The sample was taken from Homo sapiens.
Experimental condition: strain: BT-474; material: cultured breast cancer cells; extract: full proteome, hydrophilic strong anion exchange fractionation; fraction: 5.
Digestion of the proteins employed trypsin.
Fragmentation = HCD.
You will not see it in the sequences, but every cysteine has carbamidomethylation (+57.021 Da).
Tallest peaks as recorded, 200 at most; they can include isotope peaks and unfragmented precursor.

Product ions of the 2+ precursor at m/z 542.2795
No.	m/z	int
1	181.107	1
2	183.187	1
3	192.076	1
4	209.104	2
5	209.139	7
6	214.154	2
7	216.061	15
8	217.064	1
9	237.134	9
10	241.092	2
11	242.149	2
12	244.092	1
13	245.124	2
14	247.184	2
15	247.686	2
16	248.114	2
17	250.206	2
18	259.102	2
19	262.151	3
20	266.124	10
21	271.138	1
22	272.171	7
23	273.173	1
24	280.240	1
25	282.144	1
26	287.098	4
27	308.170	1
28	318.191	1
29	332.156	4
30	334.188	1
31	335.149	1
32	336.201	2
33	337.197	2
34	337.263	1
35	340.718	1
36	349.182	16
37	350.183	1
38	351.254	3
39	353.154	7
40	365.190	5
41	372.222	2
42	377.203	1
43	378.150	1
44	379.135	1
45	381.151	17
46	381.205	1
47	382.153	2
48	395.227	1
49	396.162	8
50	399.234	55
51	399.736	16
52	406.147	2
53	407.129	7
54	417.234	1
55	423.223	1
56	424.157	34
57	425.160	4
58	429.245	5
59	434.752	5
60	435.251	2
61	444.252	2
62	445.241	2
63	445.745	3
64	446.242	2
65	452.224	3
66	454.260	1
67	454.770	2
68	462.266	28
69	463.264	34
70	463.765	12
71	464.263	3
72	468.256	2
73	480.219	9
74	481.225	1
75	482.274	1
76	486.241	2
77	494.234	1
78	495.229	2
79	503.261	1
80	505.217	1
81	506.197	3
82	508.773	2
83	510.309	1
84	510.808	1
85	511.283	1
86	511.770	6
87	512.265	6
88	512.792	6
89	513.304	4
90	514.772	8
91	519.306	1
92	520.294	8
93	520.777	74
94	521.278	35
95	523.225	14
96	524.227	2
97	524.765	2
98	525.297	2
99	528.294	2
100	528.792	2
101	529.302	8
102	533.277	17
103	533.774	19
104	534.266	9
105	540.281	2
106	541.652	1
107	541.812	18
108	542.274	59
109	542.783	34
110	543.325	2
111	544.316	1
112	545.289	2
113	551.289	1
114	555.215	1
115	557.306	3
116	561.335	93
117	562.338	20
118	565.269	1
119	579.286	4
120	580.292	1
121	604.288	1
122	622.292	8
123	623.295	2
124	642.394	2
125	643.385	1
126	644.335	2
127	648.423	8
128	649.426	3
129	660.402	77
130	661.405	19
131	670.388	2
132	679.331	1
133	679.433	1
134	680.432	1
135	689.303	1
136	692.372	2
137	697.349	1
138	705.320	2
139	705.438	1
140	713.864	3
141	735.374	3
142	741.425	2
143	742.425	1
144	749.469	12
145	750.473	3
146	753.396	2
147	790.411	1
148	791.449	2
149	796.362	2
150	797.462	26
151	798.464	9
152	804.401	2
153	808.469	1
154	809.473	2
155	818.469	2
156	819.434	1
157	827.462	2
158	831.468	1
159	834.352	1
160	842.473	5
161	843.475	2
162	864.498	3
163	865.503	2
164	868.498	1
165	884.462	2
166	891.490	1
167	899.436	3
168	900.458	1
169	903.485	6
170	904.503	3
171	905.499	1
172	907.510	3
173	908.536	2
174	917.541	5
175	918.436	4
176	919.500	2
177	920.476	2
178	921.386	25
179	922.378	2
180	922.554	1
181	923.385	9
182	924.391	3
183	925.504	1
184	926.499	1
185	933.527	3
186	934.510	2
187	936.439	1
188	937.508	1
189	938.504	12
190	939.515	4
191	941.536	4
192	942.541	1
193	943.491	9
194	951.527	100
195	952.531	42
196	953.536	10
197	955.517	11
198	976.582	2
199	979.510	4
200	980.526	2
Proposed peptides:
1) [Carbamyl]-DGAHVVISSR (0.99)
PTMs: carbamylation on the N-terminus
Elemental formula: C44H74N16O16
Precursor mass error: -2.2 ppm
Matched intensity: 43%
Neutral mass: 1082.544 Da
Ions assigned:
- int(AH-CO), 181.107
- int(AH), 209.104
- int(HV-CO), 209.139
- b2, 216.061
- b2 isotope, 217.064
- int(HV), 237.134
- y2-NH3, 245.124
- a3, 259.102
- y2, 262.151
- int(GAH), 266.124
- b3, 287.098
- int(AHV), 308.170
- y3-NH3, 332.156
- int(HVV), 336.201
- y3, 349.182
- y3 isotope, 350.183
- int(GAHV), 365.190
- a4, 396.162
- y7²⁺, 399.234
- y7²⁺ isotope, 399.736
- b4-H2O, 406.147
- b4, 424.157
- b4 isotope, 425.160
- y8²⁺, 434.752
- y8²⁺ isotope, 435.251
- y4-H2O, 444.252
- y4-NH3, 445.241
- y9-H2O²⁺, 454.260
- y4, 462.266
- y9²⁺, 463.264
- y9²⁺ isotope, 463.765
- y9²⁺ 2nd isotope, 464.263
- a5, 495.229
- b5-H2O, 505.217
- b5, 523.225
- b5 isotope, 524.227
- p-H2O²⁺, 533.277
- y5, 561.335
- y5 isotope, 562.338
- b6-H2O, 604.288
- b6, 622.292
- b6 isotope, 623.295
- y6-H2O, 642.394
- y6, 660.402
- y6 isotope, 661.405
- b7, 735.374
- y7, 797.462
- y7 isotope, 798.464
- b8-H2O, 804.401
- y8, 868.498
- y9-H2O, 907.510